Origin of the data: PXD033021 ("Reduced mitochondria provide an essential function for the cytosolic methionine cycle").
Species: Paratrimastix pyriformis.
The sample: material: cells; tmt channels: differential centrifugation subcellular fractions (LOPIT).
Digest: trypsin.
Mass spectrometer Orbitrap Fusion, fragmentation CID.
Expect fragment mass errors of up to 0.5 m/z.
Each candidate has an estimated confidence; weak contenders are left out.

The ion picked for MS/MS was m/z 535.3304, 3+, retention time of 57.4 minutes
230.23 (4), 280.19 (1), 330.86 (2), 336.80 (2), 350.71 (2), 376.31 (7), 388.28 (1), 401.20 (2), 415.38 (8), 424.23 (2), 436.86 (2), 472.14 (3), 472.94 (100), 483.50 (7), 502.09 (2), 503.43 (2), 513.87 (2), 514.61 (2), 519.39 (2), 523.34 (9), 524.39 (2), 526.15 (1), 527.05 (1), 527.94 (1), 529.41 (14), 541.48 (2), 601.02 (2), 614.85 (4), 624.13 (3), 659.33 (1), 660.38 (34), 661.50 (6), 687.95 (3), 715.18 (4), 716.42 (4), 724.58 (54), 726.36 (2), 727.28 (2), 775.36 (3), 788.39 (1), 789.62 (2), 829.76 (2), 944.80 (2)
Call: [TMT6plex]-K[TMT6plex]IEDHFK[TMT6plex]
Confidence: very high
Could also be: none
Theoretical neutral mass: 1602.9702 Da
Precursor error: -0.5 ppm
Intensity explained: 60%
Cleavages seen: 4 of 6
From protein: Pyrophosphate:fructose 6-phosphate phosphotransferase (PAPYR_7759, A0ABQ8UHM6)
Species: Paratrimastix pyriformis
Measured neutral mass: 1602.969 Da
Order taken from the database: K1-E3
Fragment assignments:
y_1: 376.31
b_3++: 415.38
b_4++: 472.94
y_2: 523.34
y_2 M+1: 524.39
parent-H2O+++: 529.41
b_6++: 614.85
y_3: 660.38
y_3 M+1: 661.50
y_4: 775.36